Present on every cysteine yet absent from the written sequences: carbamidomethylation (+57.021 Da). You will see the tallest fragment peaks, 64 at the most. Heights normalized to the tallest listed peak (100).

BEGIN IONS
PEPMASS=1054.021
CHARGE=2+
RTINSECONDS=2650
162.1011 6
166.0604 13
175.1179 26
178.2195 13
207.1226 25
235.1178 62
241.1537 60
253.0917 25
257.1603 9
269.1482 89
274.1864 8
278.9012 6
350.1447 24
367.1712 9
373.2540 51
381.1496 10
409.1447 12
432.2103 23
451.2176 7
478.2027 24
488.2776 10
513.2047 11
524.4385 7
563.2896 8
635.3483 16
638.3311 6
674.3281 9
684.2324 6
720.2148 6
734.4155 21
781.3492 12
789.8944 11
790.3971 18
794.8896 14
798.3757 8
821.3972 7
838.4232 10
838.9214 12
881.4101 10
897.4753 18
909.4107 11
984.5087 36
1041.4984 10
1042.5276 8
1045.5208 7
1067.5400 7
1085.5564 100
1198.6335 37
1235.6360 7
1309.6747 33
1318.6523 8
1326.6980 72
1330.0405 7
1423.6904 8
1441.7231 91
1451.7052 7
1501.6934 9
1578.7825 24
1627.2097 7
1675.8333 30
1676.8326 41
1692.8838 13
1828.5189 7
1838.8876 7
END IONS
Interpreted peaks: 1085.5564 -> y9+, 1441.7231 -> y12+, 269.1482 -> b2+, 1326.6980 -> y11+, 235.1178 -> internal-PH, 241.1537 -> a2+, 373.2540 -> y3+, 1676.8326 -> y14+ M+1, 1198.6335 -> y10+, 984.5087 -> y8+, 1309.6747 -> y11-NH3+, 1675.8333 -> y14+, 175.1179 -> y1+, 253.0917 -> internal-HD, 207.1226 -> internal-PH-CO, 350.1447 -> internal-PHD, 1578.7825 -> y13+, 478.2027 -> internal-PHDQ, 432.2103 -> b3+, 734.4155 -> y6+, 790.3971 -> y13++ M+1, 897.4753 -> y7+, 635.3483 -> y5+, 838.9214 -> y14++ M+1, 781.3492 -> b6+, 909.4107 -> b7+, 789.8944 -> y13++, 513.2047 -> internal-YPHD, 881.4101 -> a7+, 838.4232 -> y14++, 381.1496 -> internal-HDQ, 488.2776 -> y4+, 257.1603 -> y2-NH3+, 274.1864 -> y2+, 1067.5400 -> y9-H2O+, 451.2176 -> internal-TSYV, 1838.8876 -> y15+
Sequence: (+26)-LEYPHDQITSYVFDVVR, probability 90%
PTMs: an acetaldehyde adduct on the N-terminus; Calculated monoisotopic mass: 2106.0422 Da; Share of listed intensity explained: 82%; Bonds covered: 15 of 16; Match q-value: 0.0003; From protein: Band 7 protein (Fjoh_1007, A5FL74); Protein positions: 102-118; Species: Flavobacterium johnsoniae; Observed mass: 2106.027 Da; Order not shown by the fragments: L1-E2

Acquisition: Source species: Flavobacterium johnsoniae UW101. Recorded for this sample: strain: UW101; material: soluble fraction; extract: SDS-PAGE gel bands, trypsin digest. Digestion was done with trypsin. The data come from Orbitrap Fusion Lumos.